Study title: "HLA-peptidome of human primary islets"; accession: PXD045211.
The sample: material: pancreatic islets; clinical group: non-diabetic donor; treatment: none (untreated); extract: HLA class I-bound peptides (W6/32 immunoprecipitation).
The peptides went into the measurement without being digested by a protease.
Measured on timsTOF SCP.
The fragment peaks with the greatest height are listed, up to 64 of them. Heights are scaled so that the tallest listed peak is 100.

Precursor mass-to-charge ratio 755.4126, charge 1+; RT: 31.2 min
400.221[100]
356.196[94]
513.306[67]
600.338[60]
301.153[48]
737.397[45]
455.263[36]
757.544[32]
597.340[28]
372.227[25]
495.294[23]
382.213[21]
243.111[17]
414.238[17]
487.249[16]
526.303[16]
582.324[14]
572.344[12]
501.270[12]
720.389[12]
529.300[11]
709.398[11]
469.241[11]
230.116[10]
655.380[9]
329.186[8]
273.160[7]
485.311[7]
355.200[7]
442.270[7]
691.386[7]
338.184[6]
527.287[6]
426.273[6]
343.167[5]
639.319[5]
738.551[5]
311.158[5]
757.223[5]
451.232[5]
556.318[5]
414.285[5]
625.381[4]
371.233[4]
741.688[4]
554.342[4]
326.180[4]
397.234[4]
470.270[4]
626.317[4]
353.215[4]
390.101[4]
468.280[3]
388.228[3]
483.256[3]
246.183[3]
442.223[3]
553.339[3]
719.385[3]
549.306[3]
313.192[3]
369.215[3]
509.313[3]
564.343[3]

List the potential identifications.
SAAAVLSH
Reliability: 0.99

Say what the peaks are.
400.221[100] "b5"
356.196[94] "y3"
513.306[67] "b6"
600.338[60] "b7"
301.153[48] "b4"
737.397[45] "prec-H2O"
455.263[36] "y4"
757.544[32] "unknown"
597.340[28] "y6"
372.227[25] "a5"
495.294[23] "b6-H2O"
382.213[21] "b5-H2O"
243.111[17] "y2"
414.238[17] "unknown"
487.249[16] "unknown"
526.303[16] "y5"
582.324[14] "b7-H2O"
572.344[12] "a7"
501.270[12] "unknown"
720.389[12] "unknown"
529.300[11] "unknown"
709.398[11] "unknown"
469.241[11] "unknown"
230.116[10] "b3"
655.380[9] "unknown"
329.186[8] "unknown"
273.160[7] "a4"
485.311[7] "a6"
355.200[7] "unknown"
442.270[7] "unknown"
691.386[7] "unknown"
338.184[6] "y3-H2O"
527.287[6] "unknown"
426.273[6] "unknown"
343.167[5] "unknown"
639.319[5] "unknown"
738.551[5] "unknown"
311.158[5] "unknown"
757.223[5] "unknown"
451.232[5] "unknown"
556.318[5] "unknown"
414.285[5] "unknown"
625.381[4] "unknown"
371.233[4] "AVLS internal"
741.688[4] "unknown"
554.342[4] "unknown"
326.180[4] "unknown"
397.234[4] "unknown"
470.270[4] "unknown"
626.317[4] "unknown"
353.215[4] "unknown"
390.101[4] "unknown"
468.280[3] "unknown"
388.228[3] "unknown"
483.256[3] "unknown"
246.183[3] "unknown"
442.223[3] "unknown"
553.339[3] "unknown"
719.385[3] "unknown"
549.306[3] "unknown"
313.192[3] "AAAV internal"
369.215[3] "unknown"
509.313[3] "unknown"
564.343[3] "unknown"

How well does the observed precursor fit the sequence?
m/z (calc) = 755.4046; error = +10.6 ppm.